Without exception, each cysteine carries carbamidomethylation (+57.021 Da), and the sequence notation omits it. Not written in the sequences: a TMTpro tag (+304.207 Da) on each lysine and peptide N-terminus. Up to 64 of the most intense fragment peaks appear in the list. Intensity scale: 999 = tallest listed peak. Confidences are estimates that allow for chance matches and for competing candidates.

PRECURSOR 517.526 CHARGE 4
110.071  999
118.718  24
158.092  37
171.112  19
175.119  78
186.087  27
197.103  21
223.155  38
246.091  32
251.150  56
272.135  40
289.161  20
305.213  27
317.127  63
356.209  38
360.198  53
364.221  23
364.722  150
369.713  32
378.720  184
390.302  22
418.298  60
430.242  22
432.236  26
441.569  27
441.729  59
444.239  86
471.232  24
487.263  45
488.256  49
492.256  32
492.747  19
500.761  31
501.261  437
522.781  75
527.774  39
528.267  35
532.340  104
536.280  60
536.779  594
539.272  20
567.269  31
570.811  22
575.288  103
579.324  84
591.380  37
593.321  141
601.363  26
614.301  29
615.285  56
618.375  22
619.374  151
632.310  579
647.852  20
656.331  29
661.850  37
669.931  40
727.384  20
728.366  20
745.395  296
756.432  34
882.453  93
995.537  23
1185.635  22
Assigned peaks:
110.071 imm(H)
536.779 b(7)++
632.310 y(6)
501.261 b(6)++
745.395 y(7)
378.720 b(4)++
619.374 b(3)
593.321 b(8)++
532.340 b(2)
575.288 y(5)
882.453 y(8)
444.239 b(5)++
175.119 y(1)
317.127 internal MNA
418.298 b(1)
441.729 y(8)++
615.285 y(6)-NH3
251.150 internal LH
360.198 y(3)
488.256 y(4)
272.135 y(2)-NH3
527.774 b(7)-H2O++
223.155 internal LH-CO
661.850 b(9)++
158.092 y(1)-NH3
591.380 a(3)
528.267 b(7)-NH3++
756.432 b(4)
492.256 b(6)-H2O++
369.713 b(4)-H2O++
246.091 internal MN
656.331 y(12)++
614.301 y(6)-H2O
305.213 intact tag
186.087 internal NA
441.569 b(9)+++
601.363 b(3)-H2O
471.232 y(4)-NH3
995.537 y(9)
390.302 a(1)
1185.635 b(8)
728.366 y(7)-NH3
289.161 y(2)
727.384 y(7)-H2O
171.112 internal LG
492.747 b(6)-NH3++
Putative peptide: LNSHMNALHLGSQANR
How sure: 99%
Formula: C80[13C]7H144N28[15N]2O26S | Monoisotopic mass: 2066.0764 Da | Backbone bonds with an ion: 15 of 15 | From protein: Glucose-6-phosphate 1-dehydrogenase (G6PD, P11413) | Residues: 121-136 | Protein's organism: Homo sapiens

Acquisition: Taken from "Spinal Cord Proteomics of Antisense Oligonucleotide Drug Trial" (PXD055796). Sample origin: Homo sapiens. The sample: run type: fraction series; material: spinal cord tissue; extract: high-pH reversed-phase peptide fraction; fraction: 06. Digested with trypsin. Spectra from Orbitrap Astral, fragmentation method HCD.